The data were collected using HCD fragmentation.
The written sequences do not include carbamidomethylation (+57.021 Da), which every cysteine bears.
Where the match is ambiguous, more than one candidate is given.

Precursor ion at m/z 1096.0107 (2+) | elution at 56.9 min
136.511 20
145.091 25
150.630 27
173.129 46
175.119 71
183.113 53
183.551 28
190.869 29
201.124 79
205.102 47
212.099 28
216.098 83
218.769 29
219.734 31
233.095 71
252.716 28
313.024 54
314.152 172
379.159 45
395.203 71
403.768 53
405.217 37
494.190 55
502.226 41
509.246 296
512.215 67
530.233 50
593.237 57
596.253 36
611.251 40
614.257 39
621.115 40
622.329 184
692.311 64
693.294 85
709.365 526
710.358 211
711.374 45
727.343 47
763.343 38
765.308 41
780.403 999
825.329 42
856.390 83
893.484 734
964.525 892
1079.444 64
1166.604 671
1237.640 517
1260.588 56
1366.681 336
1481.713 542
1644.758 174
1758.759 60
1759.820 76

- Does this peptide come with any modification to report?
  No reportable modification.

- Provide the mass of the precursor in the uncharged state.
  Mass (neutral) 2190.007 Da, computed as (m/z − 1.00728) × 2.

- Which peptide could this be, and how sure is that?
  VTMTNYDEAAMAIASLNGYR
Chance of being right: 99%

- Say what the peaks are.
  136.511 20 none
145.091 25 none
150.630 27 none
173.129 46 a2+
175.119 71 y1+
183.113 53 b2-H2O+
183.551 28 none
190.869 29 none
201.124 79 b2+
205.102 47 TM-CO internal
212.099 28 none
216.098 83 TN internal
218.769 29 none
219.734 31 none
233.095 71 TM internal
252.716 28 none
313.024 54 none
314.152 172 b3-H2O+
379.159 45 TNY internal
395.203 71 y3+
403.768 53 none
405.217 37 none
494.190 55 TNYD internal
502.226 41 none
509.246 296 y4+
512.215 67 none
530.233 50 b5-NH3+
593.237 57 none
596.253 36 none
611.251 40 none
614.257 39 none
621.115 40 none
622.329 184 y5+
692.311 64 b6-H2O+
693.294 85 b6-NH3+
709.365 526 y6+
710.358 211 none
711.374 45 none
727.343 47 none
763.343 38 none
765.308 41 none
780.403 999 y7+
825.329 42 none
856.390 83 none
893.484 734 y8+
964.525 892 y9+
1079.444 64 b10-NH3+
1166.604 671 y11+
1237.640 517 y12+
1260.588 56 none
1366.681 336 y13+
1481.713 542 y14+
1644.758 174 y15+
1758.759 60 none
1759.820 76 none

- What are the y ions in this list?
  y1, y3, y4, y5, y6, y7, y8, y9, y11, y12, y13, y14 and y15.

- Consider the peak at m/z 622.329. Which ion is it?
  The peak at m/z 622.329 belongs to y5+, i.e. the last 5 residues (LNGYR), charge 1+.